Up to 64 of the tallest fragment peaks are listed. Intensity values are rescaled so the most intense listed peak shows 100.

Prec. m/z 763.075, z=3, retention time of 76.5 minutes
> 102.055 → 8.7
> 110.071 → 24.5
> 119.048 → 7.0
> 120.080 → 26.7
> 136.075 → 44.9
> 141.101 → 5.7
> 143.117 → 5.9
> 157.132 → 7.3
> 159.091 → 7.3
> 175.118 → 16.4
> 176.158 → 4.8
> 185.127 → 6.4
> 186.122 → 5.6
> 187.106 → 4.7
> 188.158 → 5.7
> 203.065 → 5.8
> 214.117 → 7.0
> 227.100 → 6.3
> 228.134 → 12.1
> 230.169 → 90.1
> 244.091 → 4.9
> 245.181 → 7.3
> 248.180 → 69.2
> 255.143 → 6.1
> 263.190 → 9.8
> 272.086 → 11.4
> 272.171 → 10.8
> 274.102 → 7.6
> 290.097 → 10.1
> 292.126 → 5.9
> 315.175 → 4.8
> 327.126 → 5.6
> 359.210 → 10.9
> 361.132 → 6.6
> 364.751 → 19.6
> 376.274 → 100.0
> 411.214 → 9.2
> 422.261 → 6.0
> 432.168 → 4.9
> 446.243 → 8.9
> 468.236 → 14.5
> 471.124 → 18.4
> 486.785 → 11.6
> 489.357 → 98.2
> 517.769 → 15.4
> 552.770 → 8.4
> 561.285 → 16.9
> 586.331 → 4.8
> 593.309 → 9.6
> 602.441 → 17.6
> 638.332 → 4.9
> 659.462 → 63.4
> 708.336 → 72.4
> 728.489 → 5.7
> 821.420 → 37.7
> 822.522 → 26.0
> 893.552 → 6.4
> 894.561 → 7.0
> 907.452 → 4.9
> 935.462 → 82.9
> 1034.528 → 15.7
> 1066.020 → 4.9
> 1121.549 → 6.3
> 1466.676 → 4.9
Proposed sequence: [+229.1629]-ESFDLNVSSDAAYGILK[+229.1629] - 99%
Modifications: a TMT 6/10/11-plex tag on the N-terminus and a TMT 6/10/11-plex tag on K17
Monoisotopic mass: 2286.2149 Da
Intensity explained: 68%
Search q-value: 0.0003
Source protein: DNA repair endonuclease XPF (Ercc4, Q9QZD4)
Protein's organism: Mus musculus
Assigned peaks: 376.274 [y1 +K[+229.1629]], 489.357 [y2 +L], 245.181 [y2^2], 602.441 [y3 +I], 659.462 [y4 +G], 822.522 [y5 +Y], 359.210 [b1 +[+229.1629]-E], 446.243 [b2 +S], 593.309 [b3 +F], 708.336 [b4 +D], 821.420 [b5 +L], 935.462 [b6 +N], 1034.528 [b7 +V], 186.122 [NV-28 internal], 187.106 [VS internal], 203.065 [SD internal], 214.117 [NV internal], 228.134 [LN internal], 272.086 [SSD-18 internal], 274.102 [SDA internal], 290.097 [SSD internal], 292.126 [AYG internal], 361.132 [SSDA internal], 102.055 [imm. E], 120.080 [imm. F], 136.075 [imm. Y], 230.169 [intact tag]

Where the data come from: The origin of the sample is Mus musculus. Conditions of this sample: material: CD4+ T cell blasts; extract: streptavidin affinity purification; mixed: p110δ-AviTag vs control pull-down, unstimulated vs TCR-stimulated. The proteins were cleaved with trypsin. Instrument used: Q Exactive Plus. Fragmentation used: HCD.